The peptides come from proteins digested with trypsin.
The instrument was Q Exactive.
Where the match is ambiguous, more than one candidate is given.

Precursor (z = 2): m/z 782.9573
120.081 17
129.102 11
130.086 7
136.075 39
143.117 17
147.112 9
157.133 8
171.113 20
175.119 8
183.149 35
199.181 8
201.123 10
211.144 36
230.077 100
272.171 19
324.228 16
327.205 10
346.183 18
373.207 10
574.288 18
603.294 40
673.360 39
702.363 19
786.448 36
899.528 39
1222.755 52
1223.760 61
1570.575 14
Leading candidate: DNLPLLLLVIDNGR
Reliability: moderate, 65%
Other possibilities: DNLPLLIIVIDNGR (very low, 30%)
These differ only by I and L, which have the same mass.
Peaks accounted for for the first candidate:
- 175.12: y1 +R
- 346.18: y3 +NG
- 574.29: y5 +ID
- 673.36: y6 +V
- 786.45: y7 +L
- 899.53: y8 +L
- 1222.76: y11 +PLL
- 230.08: b2 +DN
- 183.15: LP-CO internal
- 211.14: LP internal
- 324.23: LPL internal
- 1223.76: y11 13C